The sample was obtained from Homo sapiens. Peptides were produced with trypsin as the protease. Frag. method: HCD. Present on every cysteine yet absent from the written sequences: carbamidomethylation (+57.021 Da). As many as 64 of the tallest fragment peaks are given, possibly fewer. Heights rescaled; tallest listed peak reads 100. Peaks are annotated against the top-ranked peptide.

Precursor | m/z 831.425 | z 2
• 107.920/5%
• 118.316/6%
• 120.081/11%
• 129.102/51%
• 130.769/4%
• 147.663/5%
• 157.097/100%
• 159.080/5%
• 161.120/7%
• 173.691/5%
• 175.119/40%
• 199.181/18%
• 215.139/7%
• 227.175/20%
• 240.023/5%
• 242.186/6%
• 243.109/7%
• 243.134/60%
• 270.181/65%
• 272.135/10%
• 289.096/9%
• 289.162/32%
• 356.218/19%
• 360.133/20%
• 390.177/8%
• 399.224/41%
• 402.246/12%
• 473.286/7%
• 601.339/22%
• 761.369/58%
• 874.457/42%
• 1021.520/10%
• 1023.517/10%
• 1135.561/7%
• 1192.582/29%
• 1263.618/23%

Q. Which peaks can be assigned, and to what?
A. y1 = 175.119; y2 = 289.162; y3 = 402.246; y4 = 473.286; y5 = 601.339; y6 = 761.369; y7 = 874.457; y8 = 1021.520; y9 = 1135.561; y10 = 1192.582; y11 = 1263.618; b1 = 157.097; b2 = 270.181; b3 = 399.224; y2-NH3 = 272.135; a1 = 129.102; a2 = 242.186; LE-CO internal = 215.139; AGN internal = 243.109; LE internal = 243.134; CQ internal = 289.096; CQA internal = 360.133; AGNF internal = 390.177; imm. F = 120.081

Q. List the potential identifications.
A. (+43.01)-LLEAGNFICQALNR
Match probability: 99%
Lower-ranked matches: none